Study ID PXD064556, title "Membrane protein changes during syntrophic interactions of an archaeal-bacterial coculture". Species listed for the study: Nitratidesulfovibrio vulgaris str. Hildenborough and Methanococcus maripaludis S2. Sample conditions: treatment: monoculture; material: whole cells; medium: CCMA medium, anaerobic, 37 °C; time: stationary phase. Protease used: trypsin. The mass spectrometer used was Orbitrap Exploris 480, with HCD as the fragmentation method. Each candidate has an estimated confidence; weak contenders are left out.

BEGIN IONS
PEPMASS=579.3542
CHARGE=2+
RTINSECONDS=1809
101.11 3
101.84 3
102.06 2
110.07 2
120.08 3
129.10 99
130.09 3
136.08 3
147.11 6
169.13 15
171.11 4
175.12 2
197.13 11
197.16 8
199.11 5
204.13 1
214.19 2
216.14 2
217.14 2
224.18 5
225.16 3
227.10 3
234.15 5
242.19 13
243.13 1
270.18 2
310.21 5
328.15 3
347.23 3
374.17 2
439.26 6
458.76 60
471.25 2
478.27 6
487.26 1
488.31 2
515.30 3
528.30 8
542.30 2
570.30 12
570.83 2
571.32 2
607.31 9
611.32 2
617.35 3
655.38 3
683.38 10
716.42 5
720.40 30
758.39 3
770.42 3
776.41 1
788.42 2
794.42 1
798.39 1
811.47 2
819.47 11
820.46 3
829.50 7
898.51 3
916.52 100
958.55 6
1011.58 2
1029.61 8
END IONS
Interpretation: KLPVIEMLSK, probability 0.99
Modifications: none
Share of listed intensity explained: 81%
Cleavages seen: 9 of 9
Protein match: Phosphoglycerate kinase (pgk, P62423)
Location: 398-407
Interpreted peaks:
  916.52 y8
  129.10 y1-18
  458.76 y8^2+
  720.40 y6
  169.13 internal PV-28
  242.19 b2
  570.30 internal PVIEM
  819.47 y7
  197.13 internal PV
  683.38 internal PVIEML
  607.31 y5
  1029.61 y9
  147.11 y1
  439.26 internal PVIE
  478.27 y4
  224.18 b2-18
  310.21 internal LPV
  234.15 y2
  898.51 y8-18
  515.30 y9^2+
  130.09 y1-17
  101.11 a1
  347.23 y3
  225.16 b2-17
  374.17 internal IEM
  102.06 Imm-E
  214.19 a2
  216.14 y2-18
  243.13 internal IE
  487.26 internal IEML
Likely interfering peptide: TPELVEEIVK, 2+, precursor 578.83. Ions: b2 199.11, b3 328.15, y4 488.31, y5 617.35, y6 716.42, b7 798.39, y7 829.50, y8 958.55